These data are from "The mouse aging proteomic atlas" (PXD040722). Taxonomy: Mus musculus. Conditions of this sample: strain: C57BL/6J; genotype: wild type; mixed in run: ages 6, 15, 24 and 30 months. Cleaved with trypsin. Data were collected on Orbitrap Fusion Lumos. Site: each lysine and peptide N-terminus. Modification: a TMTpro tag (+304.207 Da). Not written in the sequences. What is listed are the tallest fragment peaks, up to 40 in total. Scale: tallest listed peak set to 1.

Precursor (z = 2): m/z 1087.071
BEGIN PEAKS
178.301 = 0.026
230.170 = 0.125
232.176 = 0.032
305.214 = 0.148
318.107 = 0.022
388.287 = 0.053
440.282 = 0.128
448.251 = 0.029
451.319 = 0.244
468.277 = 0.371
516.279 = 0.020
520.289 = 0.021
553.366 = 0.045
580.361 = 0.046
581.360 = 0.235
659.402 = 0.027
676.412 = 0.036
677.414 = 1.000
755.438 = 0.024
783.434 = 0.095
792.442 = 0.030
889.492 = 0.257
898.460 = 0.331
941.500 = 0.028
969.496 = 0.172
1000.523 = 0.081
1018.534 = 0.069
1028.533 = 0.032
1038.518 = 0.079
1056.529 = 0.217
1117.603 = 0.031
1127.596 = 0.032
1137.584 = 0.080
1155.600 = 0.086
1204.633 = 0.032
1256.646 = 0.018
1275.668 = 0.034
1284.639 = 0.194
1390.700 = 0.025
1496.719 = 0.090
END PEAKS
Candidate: YLW(ox)DASVEPDPEK (90%)
Intensity explained: 93%
Bonds covered: 12 of 12
Neutral mass: 2172.127 Da
Fragment ions:
451.319  y_1+
580.361  y_2+
677.414  y_3+
792.442  y_4+
889.492  y_5+
1018.534  y_6+
1117.603  y_7+
1204.633  y_8+
1275.668  y_9+
1390.700  y_10+
468.277  b_1+
581.360  b_2+
783.434  b_3+
898.460  b_4+
969.496  b_5+
1056.529  b_6+
1155.600  b_7+
1284.639  b_8+
1496.719  b_10+
659.402  y_3-H2O+
1000.523  y_6-H2O+
1038.518  b_6-H2O+
1137.584  b_7-H2O+
440.282  a_1+
553.366  a_2+
755.438  a_3+
941.500  a_5+
1028.533  a_6+
1127.596  a_7+
1256.646  a_8+
318.107  internal W(ox)D
305.214  cleaved tag